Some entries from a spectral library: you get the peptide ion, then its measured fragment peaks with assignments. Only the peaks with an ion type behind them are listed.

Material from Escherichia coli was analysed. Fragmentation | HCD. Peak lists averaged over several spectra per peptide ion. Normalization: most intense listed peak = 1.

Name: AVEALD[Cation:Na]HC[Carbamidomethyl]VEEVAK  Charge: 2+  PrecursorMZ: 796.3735
129.103 = 0.482 (y1-H2O)
130.087 = 0.228 (y1-NH3)
143.118 = 0.679 (a2)
147.113 = 0.442 (y1)
171.113 = 0.653 (b2)
218.150 = 0.537 (y2)
317.218 = 0.197 (y3)
371.194 = 0.156 (b4)
573.745 = 0.230 (b10++)
621.284 = 0.435 (b6)
638.269 = 1.000 (b11++)
646.803 = 0.285 (y11++)
687.804 = 0.341 (b12++)
711.329 = 0.292 (y12++)
711.822 = 0.137 (y12++ isotope)
723.326 = 0.263 (b13++)
787.368 = 0.322 (p-H2O++)
816.394 = 0.199 (y7-H2O)
971.465 = 0.265 (y8)
1108.480 = 0.363 (y9)
1146.476 = 0.197 (b10)
1221.546 = 0.177 (y10)
1247.534 = 0.156 (a11)
1275.535 = 0.479 (b11)
1292.585 = 0.185 (y11)
1374.580 = 0.158 (b12)
1421.639 = 0.200 (y12)
Reliability: firm